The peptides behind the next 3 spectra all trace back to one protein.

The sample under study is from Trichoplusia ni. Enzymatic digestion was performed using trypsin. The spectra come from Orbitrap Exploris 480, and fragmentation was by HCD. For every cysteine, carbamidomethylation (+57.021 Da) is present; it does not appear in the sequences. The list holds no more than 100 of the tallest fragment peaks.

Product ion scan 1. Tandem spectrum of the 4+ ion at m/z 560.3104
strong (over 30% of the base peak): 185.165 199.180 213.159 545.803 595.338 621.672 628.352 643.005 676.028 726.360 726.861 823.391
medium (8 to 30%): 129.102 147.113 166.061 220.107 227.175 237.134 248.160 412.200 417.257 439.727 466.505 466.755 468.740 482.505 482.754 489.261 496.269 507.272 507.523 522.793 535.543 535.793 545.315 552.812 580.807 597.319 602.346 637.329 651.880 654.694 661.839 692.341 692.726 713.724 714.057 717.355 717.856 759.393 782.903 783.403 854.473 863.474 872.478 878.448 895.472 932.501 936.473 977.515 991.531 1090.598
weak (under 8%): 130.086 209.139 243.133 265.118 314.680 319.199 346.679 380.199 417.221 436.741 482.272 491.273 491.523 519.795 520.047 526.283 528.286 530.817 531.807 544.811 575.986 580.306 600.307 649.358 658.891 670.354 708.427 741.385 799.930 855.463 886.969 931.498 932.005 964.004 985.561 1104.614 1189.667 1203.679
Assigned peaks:
y1 147.113
y3 417.257
y4 545.315
y5 2+ 346.679
y6 823.391
y6 2+ 412.200
y7 936.473
y7 2+ 468.740
y12 3+ 526.283
y14 2+ 895.472
y14 3+ 597.319
y15 2+ 964.004
y15 3+ 643.005
y15 4+ 482.505
y16 3+ 676.028
y16 4+ 507.272
y17 3+ 713.724
y17 4+ 535.543
b2 213.159
b9 2+ 530.817
b10 1189.667
b10 2+ 595.338
b11 2+ 651.880
b12 2+ 708.427
y1-H2O 129.102
y1-NH3 130.086
y4-NH3 528.286
y5-CH4SO 628.352
y5-CH4SO 2+ 314.680
y6-CH4SO 759.393
y6-CH4SO 2+ 380.199
y7-CH4SO 872.478
y7-CH4SO 2+ 436.741
y8-CH4SO 985.561
y14-CH4SO 2+ 863.474
y14-NH3 2+ 886.969
y15-CH4SO 2+ 932.005
a2 185.165
y15 4+ M+1 482.754
y16 4+ M+1 507.523
y17 4+ M+1 535.793
y17 3+ M+1 714.057
y15-CH4SO 2+ M+1 932.501
Call: VLVHNVRELEILMM(ox)QNRK 98%

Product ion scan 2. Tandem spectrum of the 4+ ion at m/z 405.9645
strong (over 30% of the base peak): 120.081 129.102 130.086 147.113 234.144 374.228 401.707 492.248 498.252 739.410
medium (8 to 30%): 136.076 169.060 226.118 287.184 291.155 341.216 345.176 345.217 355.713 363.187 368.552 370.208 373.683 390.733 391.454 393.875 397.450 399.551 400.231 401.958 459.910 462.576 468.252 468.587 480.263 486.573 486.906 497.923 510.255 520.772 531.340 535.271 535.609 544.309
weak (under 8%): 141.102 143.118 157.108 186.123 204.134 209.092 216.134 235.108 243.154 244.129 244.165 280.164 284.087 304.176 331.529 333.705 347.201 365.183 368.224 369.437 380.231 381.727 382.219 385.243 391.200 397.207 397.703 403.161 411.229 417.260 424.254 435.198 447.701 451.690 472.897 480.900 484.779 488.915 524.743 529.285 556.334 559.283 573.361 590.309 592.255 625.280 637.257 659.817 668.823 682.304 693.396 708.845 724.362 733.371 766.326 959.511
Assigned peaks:
y1 147.113
y4 2+ 291.155
y8 2+ 524.743
y11 3+ 488.915
b2 304.176
b3 417.260
b4 573.361
b4 2+ 287.184
b5 2+ 355.713
b6 3+ 280.164
b8 2+ 520.772
b9 3+ 399.551
b11 3+ 492.248
y1-H2O 129.102
y1-NH3 130.086
y2-H2O 244.129
y7-NH3 2+ 447.701
y11-NH3 2+ 724.362
b3-NH3 400.231
b4-NH3 556.334
b5-NH3 693.396
b5-NH3 2+ 347.201
b6-NH3 2+ 411.229
b9-NH3 2+ 590.309
prec-NH3 4+ 401.707
int. DRY 435.198
F immonium 120.081
Y immonium 136.076
prec-NH3 4+ M+1 401.958
Call: RFIRHQSDRYDK 99%

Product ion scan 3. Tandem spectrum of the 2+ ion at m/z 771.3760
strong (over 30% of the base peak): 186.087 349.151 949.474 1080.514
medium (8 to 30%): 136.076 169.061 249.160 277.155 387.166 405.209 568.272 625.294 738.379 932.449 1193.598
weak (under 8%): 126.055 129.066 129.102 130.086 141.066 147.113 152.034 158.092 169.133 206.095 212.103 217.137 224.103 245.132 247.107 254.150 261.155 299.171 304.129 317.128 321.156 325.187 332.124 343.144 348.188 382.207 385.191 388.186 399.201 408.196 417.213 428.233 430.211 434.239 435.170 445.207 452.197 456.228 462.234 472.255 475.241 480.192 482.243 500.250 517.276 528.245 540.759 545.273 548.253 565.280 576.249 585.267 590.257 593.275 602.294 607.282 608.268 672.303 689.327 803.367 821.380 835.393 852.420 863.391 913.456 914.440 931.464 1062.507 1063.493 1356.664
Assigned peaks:
y1 147.113
y2 261.155
y3 348.188
y4 405.209
y5 568.272
y6 625.294
y7 738.379
y8 852.420
y9 949.474
y9 2+ 475.241
y10 1080.514
y10 2+ 540.759
y11 1193.598
y12 1356.664
b2 186.087
b3 349.151
b4 462.234
b5 593.275
y1-H2O 129.102
y1-NH3 130.086
y4-NH3 388.186
y6-H2O 607.282
y6-NH3 608.268
y8-NH3 835.393
y9-H2O 931.464
y9-NH3 932.449
y10-H2O 1062.507
y10-NH3 1063.493
b2-NH3 169.061
b3-NH3 332.124
b4-NH3 445.207
b5-NH3 576.249
a2 158.092
a3 321.156
a4 434.239
a5 565.280
int. PN 212.103
int. LM-CO 217.137
int. LM 245.132
int. YL-CO 249.160
int. YL 277.155
int. PNI 325.187
int. MPN 343.144
int. PNIG 382.207
int. YLM 408.196
int. LMPN 456.228
int. PNIGY 545.273
int. PNIGYG 602.294
Y immonium 136.076
Call: GQYLMPNIGYGSNK 99%

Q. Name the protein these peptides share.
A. 60S ribosomal protein L32 (LOC113505587, A0A7E5WVI9).

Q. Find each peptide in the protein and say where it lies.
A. RFIRHQSDRYDK (18-29), GQYLMPNIGYGSNK (50-63), VLVHNVRELEILMMQNRK (76-93).

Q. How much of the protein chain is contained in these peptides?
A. Sequence coverage is 33% (44 of 134 residues).